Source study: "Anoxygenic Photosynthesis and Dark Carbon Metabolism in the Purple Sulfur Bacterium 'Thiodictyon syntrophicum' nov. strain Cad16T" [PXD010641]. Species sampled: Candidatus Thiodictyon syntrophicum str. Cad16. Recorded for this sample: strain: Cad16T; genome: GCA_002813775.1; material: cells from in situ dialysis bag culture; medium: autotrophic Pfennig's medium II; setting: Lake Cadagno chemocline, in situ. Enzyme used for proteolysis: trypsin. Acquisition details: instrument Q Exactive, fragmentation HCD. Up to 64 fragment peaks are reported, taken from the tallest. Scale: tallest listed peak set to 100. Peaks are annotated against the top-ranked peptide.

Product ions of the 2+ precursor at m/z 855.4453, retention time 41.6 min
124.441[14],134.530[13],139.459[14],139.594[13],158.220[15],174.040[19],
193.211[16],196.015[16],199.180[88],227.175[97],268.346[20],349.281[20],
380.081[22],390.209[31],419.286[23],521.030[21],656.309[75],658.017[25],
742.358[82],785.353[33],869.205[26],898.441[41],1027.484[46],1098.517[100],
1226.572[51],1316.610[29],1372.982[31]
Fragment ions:
a2: 199.180
b2: 227.175
y3: 390.209
y5: 656.309
y13++: 742.358
y6: 785.353
y7: 898.441
y8: 1027.484
y9: 1098.517
y10: 1226.572
Candidate: LIVSAQAEIEHETNR
Confidence: very high
Other candidates: -
Modifications: none
Elemental formula: C72H120N22O26
Theoretical neutral mass: 1708.8744 Da
Error: +1.0 ppm
Share of listed intensity explained: 66%
Bond coverage: 8 of 14
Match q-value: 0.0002
Species: Candidatus Thiodictyon